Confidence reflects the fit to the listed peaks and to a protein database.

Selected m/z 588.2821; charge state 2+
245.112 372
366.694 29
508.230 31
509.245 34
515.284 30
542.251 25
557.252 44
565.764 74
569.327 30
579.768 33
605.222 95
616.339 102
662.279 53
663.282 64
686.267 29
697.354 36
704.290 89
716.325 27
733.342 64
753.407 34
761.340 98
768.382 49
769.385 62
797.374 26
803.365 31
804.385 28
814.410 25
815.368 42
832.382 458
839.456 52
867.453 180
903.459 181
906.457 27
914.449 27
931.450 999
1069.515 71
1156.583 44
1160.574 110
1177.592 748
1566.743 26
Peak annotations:
y2	245.112
b6	662.279
b7	761.340
b8	832.382
b9	931.450
b8-CH4SO	768.382
b9-CH4SO	867.453
a8	804.385
a9	903.459
p-NH3++	579.768
Sequence: VKGDM[Oxidation]DVAVPE
Probability: 70%
Measured neutral mass: 1174.550 Da

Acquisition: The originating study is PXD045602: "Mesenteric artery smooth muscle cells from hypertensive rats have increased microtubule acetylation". Sample species: Rattus norvegicus. Conditions of this sample: material: mesenteric artery; extract: anti-acetylated tubulin immunoprecipitation, trypsin and Glu-C digest. Protease used: trypsin. The instrument used was timsTOF Pro. Multiply charged fragments may be listed at their singly charged m/z, since the data were charge-deconvoluted.